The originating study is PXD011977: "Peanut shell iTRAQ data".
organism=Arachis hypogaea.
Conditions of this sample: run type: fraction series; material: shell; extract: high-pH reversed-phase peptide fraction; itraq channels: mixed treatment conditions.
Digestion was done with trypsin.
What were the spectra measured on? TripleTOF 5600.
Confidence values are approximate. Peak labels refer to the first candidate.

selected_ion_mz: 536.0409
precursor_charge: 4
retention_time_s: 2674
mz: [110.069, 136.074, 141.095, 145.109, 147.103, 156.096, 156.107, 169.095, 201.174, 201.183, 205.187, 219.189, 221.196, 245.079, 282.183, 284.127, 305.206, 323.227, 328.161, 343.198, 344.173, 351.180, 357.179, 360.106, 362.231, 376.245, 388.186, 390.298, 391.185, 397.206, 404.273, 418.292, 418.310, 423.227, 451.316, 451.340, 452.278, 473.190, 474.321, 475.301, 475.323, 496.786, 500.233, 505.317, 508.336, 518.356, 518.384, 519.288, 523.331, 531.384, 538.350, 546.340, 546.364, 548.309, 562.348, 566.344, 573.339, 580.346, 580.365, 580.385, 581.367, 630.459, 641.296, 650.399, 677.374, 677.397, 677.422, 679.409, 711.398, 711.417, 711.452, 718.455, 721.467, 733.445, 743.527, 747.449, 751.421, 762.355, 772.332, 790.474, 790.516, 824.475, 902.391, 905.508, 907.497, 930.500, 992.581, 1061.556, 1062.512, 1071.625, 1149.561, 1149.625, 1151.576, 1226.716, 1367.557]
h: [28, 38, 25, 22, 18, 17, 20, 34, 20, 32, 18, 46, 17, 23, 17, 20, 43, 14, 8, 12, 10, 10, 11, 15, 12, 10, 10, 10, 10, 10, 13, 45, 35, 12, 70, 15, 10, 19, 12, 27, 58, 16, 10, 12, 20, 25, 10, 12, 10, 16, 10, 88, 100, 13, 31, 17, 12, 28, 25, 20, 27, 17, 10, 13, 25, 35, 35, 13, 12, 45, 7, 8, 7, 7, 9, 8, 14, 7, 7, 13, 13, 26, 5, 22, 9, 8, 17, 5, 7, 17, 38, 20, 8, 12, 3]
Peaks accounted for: 451.316: y1 +K(+304.21), 580.365: y2 +E, 711.398: y3 +M, 824.475: y4 +L, 992.581: y6 +PA, 496.786: y6++, 418.292: b1 +(+304.21)-L, 475.323: b2 +G, 546.364: b3 +A, 677.397: b4 +M, 790.474: b5 +L, 905.508: b6 +D, 1149.561: b8 +ED, 562.348: y2-H2O, 390.298: a1, 518.356: a3, 397.206: internal DPAL
Candidate: (+304.21)-LGAMLDEDPALMEK(+304.21)
Match probability: 0.99
Mods: an iTRAQ 8-plex tag on the N-terminus and an iTRAQ 8-plex tag on K14 | Mass error: -1.1 ppm | Share of listed intensity explained: 29% | Cleavages seen: 11 of 13 | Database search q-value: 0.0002 | Measured neutral mass: 2140.134 Da